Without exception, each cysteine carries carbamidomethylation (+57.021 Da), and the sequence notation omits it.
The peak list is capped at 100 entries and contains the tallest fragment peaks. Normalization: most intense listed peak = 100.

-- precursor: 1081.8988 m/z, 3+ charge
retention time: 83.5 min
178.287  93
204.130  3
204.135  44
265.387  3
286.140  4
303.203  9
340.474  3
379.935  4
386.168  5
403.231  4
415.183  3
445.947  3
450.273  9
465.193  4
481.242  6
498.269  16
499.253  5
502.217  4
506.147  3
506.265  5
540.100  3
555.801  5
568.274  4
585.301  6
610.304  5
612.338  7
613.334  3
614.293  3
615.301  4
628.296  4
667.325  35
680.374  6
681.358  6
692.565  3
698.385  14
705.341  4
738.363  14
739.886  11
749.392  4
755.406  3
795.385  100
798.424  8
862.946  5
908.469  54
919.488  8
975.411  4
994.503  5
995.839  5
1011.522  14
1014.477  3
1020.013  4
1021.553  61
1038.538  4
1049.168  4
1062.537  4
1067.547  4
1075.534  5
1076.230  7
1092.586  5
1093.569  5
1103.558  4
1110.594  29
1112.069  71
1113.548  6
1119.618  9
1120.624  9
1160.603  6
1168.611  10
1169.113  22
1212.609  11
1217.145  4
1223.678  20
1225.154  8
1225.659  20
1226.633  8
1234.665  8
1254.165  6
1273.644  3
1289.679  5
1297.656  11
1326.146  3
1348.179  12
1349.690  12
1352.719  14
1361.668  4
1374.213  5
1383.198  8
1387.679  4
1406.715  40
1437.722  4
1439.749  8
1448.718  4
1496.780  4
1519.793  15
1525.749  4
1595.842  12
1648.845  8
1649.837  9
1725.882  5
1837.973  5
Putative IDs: {"LGNNVSIGANAVIESGVELGDNVIIGAGCFVGK": "99%"}
Modifications: only the fixed ones; Molecular formula: C140H231N39O47S; Calculated mass: 3242.6605 Da; Explained intensity: 57%; Bond coverage: 25 of 32; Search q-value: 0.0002; Organism: Escherichia coli
Annotation: [(204.14, "y2"), (286.14, "internal-GVE"), (303.20, "y3"), (386.17, "internal-GDNV"), (415.18, "internal-ELGD"), (450.27, "y4"), (481.24, "b5-NH3"), (498.27, "b5"), (568.27, "b6-NH3"), (585.30, "b6"), (610.30, "y5"), (667.33, "y6"), (680.37, "b7-H2O"), (681.36, "b7-NH3"), (698.39, "b7"), (738.36, "y7"), (755.41, "b8"), (795.39, "y8"), (908.47, "y9"), (994.50, "b11-NH3"), (1011.52, "b11"), (1021.55, "y10"), (1067.55, "y21++"), (1076.23, "p-NH3+++"), (1092.59, "b12-H2O"), (1093.57, "b12-NH3"), (1110.59, "b12"), (1120.62, "y11"), (1223.68, "b13"), (1234.67, "y12"), (1273.64, "y26++"), (1349.69, "y13"), (1352.72, "b14"), (1406.72, "y14"), (1439.75, "b15"), (1496.78, "b16"), (1519.79, "y15"), (1595.84, "b17"), (1648.85, "y16"), (1649.84, "y16 iso1"), (1837.97, "b19")]

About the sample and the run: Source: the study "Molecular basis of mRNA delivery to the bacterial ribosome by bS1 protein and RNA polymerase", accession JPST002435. Source organism: Escherichia coli. The sample: fraction: peptide SEC fraction 6. The proteins underwent trypsin digestion. Peptides were fragmented with HCD and the spectra were recorded on Orbitrap Fusion Lumos.